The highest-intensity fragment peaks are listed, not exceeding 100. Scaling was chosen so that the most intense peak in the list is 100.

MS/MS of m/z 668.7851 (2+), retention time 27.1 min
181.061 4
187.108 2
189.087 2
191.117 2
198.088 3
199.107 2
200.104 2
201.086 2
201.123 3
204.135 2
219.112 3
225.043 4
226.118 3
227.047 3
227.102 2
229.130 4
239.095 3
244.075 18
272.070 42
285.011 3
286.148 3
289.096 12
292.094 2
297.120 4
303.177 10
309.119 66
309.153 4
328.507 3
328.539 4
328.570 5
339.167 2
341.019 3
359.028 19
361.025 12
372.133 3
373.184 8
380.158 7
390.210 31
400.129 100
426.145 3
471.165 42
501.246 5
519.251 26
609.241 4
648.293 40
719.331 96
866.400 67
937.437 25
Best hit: (pyro)-QC(cam)QAFAEESGAR (confidence 0.99)
Modifications: cyclisation to pyroglutamate on the N-terminus and carbamidomethylation on C2 | Calculated monoisotopic mass: 1335.5514 Da | Intensity explained: 76%
Fragment annotation: 191.117 -> AF-CO internal | 200.104 -> QA internal | 201.086 -> AE internal | 219.112 -> AF internal | 229.130 -> y2-NH3 | 244.075 -> a2 | 272.070 -> b2 | 286.148 -> y3-NH3 | 289.096 -> C(cam)Q internal | 303.177 -> y3 | 372.133 -> a3 | 373.184 -> y4-NH3 | 390.210 -> y4 | 400.129 -> b3 | 471.165 -> b4 | 501.246 -> y5-H2O | 519.251 -> y5 | 648.293 -> y6 | 719.331 -> y7 | 866.400 -> y8 | 937.437 -> y9

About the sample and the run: Proteolysis: trypsin. Fragmentation: HCD; instrument: Q Exactive.